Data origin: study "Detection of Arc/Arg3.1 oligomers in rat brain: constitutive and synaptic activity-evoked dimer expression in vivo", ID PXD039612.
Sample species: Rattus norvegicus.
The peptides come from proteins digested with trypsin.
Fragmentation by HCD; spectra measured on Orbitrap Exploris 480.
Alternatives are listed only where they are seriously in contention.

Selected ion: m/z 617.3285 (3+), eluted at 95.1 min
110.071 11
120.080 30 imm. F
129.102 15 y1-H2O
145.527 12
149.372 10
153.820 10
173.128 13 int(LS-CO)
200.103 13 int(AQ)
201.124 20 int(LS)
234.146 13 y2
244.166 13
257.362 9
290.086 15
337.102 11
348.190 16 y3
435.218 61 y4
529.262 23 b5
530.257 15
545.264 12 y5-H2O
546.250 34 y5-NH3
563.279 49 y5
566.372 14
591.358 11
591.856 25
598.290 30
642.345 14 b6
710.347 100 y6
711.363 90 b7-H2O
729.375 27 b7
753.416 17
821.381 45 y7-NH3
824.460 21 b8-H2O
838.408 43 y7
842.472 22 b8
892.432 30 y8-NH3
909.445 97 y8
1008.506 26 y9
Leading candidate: ASEQILSLVAQFQSNSK (0.99)
Modified residues: none | Calculated monoisotopic mass: 1848.9581 Da | Error: +3.0 ppm | Explained intensity: 80% | Backbone bonds with an ion: 11 of 16 | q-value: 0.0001 | From protein: Malonyl-CoA decarboxylase, mitochondrial (Mlycd, Q920F5) | Position in protein: 475-491 | Neutral mass: 1848.964 Da | Order not shown by the fragments: A1-I5, S16-K17